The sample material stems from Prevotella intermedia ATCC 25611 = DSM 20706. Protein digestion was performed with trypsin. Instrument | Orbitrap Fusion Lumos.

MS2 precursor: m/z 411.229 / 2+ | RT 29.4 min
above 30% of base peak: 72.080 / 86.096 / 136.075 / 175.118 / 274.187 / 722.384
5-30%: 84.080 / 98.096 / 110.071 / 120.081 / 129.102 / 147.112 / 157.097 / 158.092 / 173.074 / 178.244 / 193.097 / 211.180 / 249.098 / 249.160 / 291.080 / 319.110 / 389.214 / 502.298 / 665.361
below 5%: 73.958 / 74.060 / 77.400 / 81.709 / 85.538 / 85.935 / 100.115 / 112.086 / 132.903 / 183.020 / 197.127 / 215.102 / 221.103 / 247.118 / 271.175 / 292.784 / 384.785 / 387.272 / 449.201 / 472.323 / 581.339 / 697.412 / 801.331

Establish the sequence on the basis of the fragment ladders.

Precursor m/z 411.229 at 2+ works out to 820.443 Da neutral mass.

y series from the C-terminal end, starting value H2O + H+ (19.018):
y1 175.118: +156.100 = R
y2 274.187: +99.069 = V
y3 389.214: +115.027 = D
y4 502.298: +113.084 = L/I
y5 665.361: +163.063 = Y
y6 722.384: +57.023 = G
Subtracting the last y ion from MH+: 99.07 = V

The spectrum matches VGYIDVR, whose calculated mass is 820.444 Da. Note that the steps do not separate L from I.

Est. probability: 99%
Fragment annotation:
- y2, 274.187
- immonium Y, 136.075
- y6, 722.384
- immonium V, 72.080
- y1, 175.118
- immonium L/I, 86.096
- y4, 502.298
- a2, 129.102
- y5, 665.361
- y3, 389.214
- y1-NH3, 158.092
- b2, 157.097
- internal-GYID, 449.201
- immonium R-NH3, 112.086
- internal-DV, 215.102